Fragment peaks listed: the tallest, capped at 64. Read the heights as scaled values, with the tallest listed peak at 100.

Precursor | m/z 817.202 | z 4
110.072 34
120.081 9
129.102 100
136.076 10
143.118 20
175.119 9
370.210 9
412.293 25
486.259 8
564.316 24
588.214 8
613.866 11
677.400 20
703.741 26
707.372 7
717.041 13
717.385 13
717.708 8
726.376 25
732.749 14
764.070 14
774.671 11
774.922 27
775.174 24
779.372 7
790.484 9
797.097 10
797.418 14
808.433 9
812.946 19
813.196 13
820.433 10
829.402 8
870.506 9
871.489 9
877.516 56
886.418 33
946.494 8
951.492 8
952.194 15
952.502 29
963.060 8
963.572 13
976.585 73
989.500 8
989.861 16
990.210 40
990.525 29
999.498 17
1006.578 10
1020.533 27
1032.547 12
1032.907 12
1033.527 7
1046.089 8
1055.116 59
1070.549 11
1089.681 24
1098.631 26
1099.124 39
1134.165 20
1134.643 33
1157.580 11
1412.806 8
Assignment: GIKIEDDDIASPSGKLTIADHLVSLLFIER (prob. 0.99)
Modifications: none
Share of listed intensity explained: 66%
Bonds covered: 20 of 29
Measured neutral mass: 3264.779 Da
Assigned peaks: 175.12 y1+ | 564.32 y4+ | 677.40 y5+ | 790.48 y6+ | 877.52 y7+ | 976.59 y8+ | 1089.68 y9+ | 613.87 y10++ | 1412.81 y12+ | 870.51 y15++ | 963.06 y17++ | 1006.58 y18++ | 1055.12 y19++ | 703.74 y19+++ | 1098.63 y20++ | 732.75 y20+++ | 989.86 y27+++ | 1032.55 y28+++ | 774.67 y28++++ | 412.29 b4+ | 886.42 b8+ | 999.50 b9+ | 1070.55 b10+ | 1157.58 b11+ | 820.43 b16++ | 1020.53 b20++ | 726.38 b21+++ | 764.07 b22+++ | 797.10 b23+++ | 1046.09 y19-H2O++ | 143.12 a2+ | 812.95 parent-NH3++++ | 370.21 internal PSGK | 486.26 internal KIED | 110.07 immonium H | 120.08 immonium F | 774.92 y28++++ isotope | 775.17 y28++++ 2nd isotope | 813.20 parent-NH3++++ isotope | 1099.12 y20++ isotope

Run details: The study's record names Nitratidesulfovibrio vulgaris str. Hildenborough and Methanococcus maripaludis S2. The sample: treatment: monoculture; material: whole cells; medium: CCMA medium, anaerobic, 37 °C; time: stationary phase. Enzyme used for proteolysis: trypsin. Acquisition: HCD on Orbitrap Exploris 480.